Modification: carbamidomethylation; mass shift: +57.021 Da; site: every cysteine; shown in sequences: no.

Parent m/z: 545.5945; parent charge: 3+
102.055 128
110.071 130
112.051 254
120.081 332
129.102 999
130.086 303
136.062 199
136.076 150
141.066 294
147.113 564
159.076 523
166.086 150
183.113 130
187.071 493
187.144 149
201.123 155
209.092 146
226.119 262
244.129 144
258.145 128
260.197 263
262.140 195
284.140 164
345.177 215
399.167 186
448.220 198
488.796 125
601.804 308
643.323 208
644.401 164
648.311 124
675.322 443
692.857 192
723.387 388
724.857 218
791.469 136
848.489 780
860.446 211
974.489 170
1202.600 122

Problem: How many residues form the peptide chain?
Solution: The peptide has 14 residues.

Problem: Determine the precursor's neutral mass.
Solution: Multiplying (m/z − 1.00728) by 3 gives a neutral mass of 1633.762 Da.

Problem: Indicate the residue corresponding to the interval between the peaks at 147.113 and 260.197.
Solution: They sit 113.084 apart, and that matches leucine or isoleucine (L/I) (residue mass 113.084).

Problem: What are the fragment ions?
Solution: 147.11 y_1 | 260.20 y_2 | 723.39 y_6 | 860.45 y_7 | 974.49 y_8 | 1202.60 y_10 | 601.80 y_10(2+) | 675.32 y_11(2+) | 724.86 y_12(2+) | 187.07 b_2 | 129.10 y_1-H2O | 130.09 y_1-NH3 | 643.32 y_11-CH4SO(2+) | 692.86 y_12-CH4SO(2+) | 159.08 a_2 | 258.15 a_3 | 102.06 imm(E) | 110.07 imm(H) | 120.08 imm(F)

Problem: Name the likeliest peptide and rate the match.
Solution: GEVM[Oxidation]DLNHGQMFLK - 99%

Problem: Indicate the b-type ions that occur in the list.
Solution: b2.

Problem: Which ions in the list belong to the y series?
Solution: y1, y2, y6, y7, y8, y10, y11 and y12.

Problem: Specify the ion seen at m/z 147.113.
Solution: m/z 147.113 corresponds to y_1, i.e. the last residue (K), charge 1+.